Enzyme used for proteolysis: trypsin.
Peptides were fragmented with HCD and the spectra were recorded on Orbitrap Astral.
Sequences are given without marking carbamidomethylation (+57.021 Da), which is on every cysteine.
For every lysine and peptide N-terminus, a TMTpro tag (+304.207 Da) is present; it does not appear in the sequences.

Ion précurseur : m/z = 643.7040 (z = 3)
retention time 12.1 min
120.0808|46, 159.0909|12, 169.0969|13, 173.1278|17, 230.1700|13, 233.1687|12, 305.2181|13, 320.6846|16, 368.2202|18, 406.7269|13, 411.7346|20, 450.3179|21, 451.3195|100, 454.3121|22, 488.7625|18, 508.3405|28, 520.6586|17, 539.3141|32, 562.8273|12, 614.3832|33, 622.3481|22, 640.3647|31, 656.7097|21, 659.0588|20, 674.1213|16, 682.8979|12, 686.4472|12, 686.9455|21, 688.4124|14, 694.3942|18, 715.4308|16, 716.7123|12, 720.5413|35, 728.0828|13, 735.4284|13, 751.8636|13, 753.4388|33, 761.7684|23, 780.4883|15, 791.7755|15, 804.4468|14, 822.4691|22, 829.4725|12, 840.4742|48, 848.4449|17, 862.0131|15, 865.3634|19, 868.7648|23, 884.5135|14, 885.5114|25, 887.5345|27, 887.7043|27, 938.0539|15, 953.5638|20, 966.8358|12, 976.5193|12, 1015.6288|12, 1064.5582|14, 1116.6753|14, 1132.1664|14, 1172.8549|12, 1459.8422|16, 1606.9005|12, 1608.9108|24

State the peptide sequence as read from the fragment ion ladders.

Neutral mass 1928.090 Da (precursor m/z 643.7040, 3+).

y series, C-terminal end first, starting from the mass of water plus a proton (19.018):
y1 451.3195: +432.3017 = K(+304.21)
y2 614.3832: +163.0637 = Y
y3 715.4308: +101.0476 = T
y4 829.4725: +114.0417 = N
From the last y ion to the intact peptide (MH+): 1099.62 = a gap (residues unknown)

Start at 1.007 (a proton) and follow the b series from the N-terminus:
b2 539.3141: +538.3068 = possibly A + Y, or F + S, or H + P, after taking off the terminal +304.21
b3 640.3647: +101.0506 = T
b4 753.4388: +113.0741 = L/I
b5 840.4742: +87.0354 = S
b6 953.5638: +113.0896 = L/I

Across the two ladders, b 953.5638 to the complement of y 829.4725: 147.07 = F

So far the sequence reads (538.3068 Da)TLSLFNTYK, with masses in place of the unread parts. Each L may be isoleucine.

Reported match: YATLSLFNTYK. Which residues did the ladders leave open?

[TMTpro]-YA accounts for the 538.3068 gap (calc. 538.308).
Total: 1928.090 Da calculated, 1928.090 Da from the precursor.

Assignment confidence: 0.99
Marked peaks: 451.3195 -> y1 | 840.4742 -> b5 | 120.0808 -> F immonium | 614.3832 -> y2 | 753.4388 -> b4 | 539.3141 -> b2 | 640.3647 -> b3 | 822.4691 -> b5-H2O | 622.3481 -> b3-H2O | 953.5638 -> b6 | 715.4308 -> y3 | 735.4284 -> b4-H2O | 406.7269 -> y4-NH3^2+ | 829.4725 -> y4